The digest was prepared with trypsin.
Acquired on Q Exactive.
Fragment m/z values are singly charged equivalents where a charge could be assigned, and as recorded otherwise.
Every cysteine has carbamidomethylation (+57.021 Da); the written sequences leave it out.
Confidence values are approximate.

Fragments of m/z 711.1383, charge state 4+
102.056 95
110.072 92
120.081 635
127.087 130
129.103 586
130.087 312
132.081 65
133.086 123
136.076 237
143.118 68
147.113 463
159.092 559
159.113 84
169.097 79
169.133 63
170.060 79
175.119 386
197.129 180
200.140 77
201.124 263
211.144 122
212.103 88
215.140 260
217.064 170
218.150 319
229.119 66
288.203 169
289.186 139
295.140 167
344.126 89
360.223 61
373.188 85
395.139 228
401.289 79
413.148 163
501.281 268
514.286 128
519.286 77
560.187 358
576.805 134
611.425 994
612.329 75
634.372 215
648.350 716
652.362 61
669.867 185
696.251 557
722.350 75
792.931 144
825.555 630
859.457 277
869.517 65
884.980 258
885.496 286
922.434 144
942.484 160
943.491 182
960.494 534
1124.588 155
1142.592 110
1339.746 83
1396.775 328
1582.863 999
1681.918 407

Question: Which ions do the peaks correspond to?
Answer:
147.11  y1+
218.15  y2+
289.19  y3+
360.22  y4+
869.52  y9+
634.37  y12++
1396.78  y13+
1582.86  y14+
1681.92  y15+
884.98  y16++
501.28  b5+
648.35  b6+
859.46  b9+
960.49  b10+
129.10  y1-H2O+
130.09  y1-NH3+
200.14  y2-H2O+
201.12  y2-NH3+
169.10  b2-NH3+
133.09  b3-H2O++
942.48  b10-H2O+
1142.59  b12-H2O+
197.13  int. TL-H2O
211.14  int. PI
212.10  int. PGG
215.14  int. TL
229.12  int. VE
373.19  int. SVW
102.06  imm E
120.08  imm F
159.09  imm W
943.49  b10-H2O+ 13C

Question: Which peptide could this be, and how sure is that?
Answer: KGPAFFPGGTLSVWEEIRPIVEAAAAK (secure)

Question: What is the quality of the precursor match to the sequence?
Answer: Calculated m/z: 711.1379; error: +0.6 ppm.